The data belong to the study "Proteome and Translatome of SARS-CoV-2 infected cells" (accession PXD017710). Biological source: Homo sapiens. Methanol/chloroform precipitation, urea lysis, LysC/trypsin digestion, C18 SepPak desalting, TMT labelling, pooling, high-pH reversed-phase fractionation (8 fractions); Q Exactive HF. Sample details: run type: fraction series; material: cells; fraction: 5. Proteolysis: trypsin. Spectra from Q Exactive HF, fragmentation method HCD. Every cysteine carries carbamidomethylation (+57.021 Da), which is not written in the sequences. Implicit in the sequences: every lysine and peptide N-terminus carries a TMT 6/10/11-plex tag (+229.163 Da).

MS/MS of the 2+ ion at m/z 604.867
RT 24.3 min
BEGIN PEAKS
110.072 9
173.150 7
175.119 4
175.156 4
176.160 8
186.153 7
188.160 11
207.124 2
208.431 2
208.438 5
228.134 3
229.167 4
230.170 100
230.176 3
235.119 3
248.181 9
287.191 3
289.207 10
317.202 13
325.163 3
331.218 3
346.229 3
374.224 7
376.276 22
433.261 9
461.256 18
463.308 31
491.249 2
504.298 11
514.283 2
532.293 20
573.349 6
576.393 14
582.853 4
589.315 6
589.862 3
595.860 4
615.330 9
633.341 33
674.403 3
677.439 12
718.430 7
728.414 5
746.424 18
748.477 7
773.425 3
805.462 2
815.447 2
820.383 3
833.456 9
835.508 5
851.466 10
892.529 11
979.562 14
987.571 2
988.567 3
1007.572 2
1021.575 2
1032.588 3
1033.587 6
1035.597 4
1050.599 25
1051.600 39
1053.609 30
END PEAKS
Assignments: tag ion = 230.170; a1 = 289.207; b1 = 317.202; a2 = 346.229; b2 = 374.224; y1 = 376.276; a3 = 433.261; b3 = 461.256; y2 = 463.308; a4 = 504.298; b4-H2O = 514.283; b4 = 532.293; y3 = 576.393; p-H2O++ = 595.860; b5-H2O = 615.330; b5 = 633.341; y4 = 677.439; a6 = 718.430; b6-H2O = 728.414; b6 = 746.424; y5 = 748.477; a7 = 805.462; b7-H2O = 815.447; b7 = 833.456; y6 = 835.508; y7 = 892.529
Top hit: SGSATLSK
Assignment confidence: confident, 99%
Chemical formula: C46[13C]8H95N11[15N]2O17; Calculated mass: 1207.7178 Da; Explained intensity: 60%; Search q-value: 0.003; From protein: Small ribosomal subunit protein mS39 (PTCD3, Q96EY7); Residues: 38-45; Protein's organism: Homo sapiens; Measured neutral mass: 1207.719 Da